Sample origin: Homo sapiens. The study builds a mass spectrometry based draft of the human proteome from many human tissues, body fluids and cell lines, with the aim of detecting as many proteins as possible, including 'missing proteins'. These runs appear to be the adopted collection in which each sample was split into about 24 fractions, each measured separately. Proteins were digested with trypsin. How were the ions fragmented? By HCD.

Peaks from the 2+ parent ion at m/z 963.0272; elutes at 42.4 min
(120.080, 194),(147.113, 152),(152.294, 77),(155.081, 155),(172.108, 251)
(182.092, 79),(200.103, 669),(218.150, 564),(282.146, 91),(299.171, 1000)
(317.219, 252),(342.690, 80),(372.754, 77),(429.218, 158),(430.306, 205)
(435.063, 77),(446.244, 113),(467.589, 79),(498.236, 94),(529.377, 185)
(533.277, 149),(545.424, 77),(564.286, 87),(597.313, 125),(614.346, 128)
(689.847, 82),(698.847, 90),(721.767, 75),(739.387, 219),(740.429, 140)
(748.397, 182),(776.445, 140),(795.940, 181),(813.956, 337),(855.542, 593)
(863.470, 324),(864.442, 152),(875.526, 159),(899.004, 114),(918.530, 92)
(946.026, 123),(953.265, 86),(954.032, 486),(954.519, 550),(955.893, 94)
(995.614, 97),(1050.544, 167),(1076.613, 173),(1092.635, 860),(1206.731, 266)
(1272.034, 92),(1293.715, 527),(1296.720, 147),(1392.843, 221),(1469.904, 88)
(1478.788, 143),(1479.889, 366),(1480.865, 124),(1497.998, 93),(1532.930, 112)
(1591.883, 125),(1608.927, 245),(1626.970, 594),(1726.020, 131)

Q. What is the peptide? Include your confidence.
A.
#1 QAVFSVSNPHSEIVLVAK (near certain)

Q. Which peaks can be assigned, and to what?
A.
120.080 → imm(F)
147.113 → y1
172.108 → a2
182.092 → b2-H2O
200.103 → b2
218.150 → y2
282.146 → b3-NH3
299.171 → b3
317.219 → y3
429.218 → b4-NH3
430.306 → y4
446.244 → b4
529.377 → y5
533.277 → b5
689.847 → b13-H2O++
698.847 → b13++
739.387 → b14-H2O++
813.956 → y15++
863.470 → y16++
899.004 → y17++
954.032 → precursor-H2O++
954.519 → precursor-NH3++
1092.635 → y10
1293.715 → y12

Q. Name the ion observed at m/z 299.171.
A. Peak at m/z 299.171, assigned b3: the first 3 residues (QAV), charge 1+.

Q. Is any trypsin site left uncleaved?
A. No.

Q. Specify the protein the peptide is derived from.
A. Dedicator of cytokinesis protein 10 (DOCK10, Q96BY6), residues 493 to 510.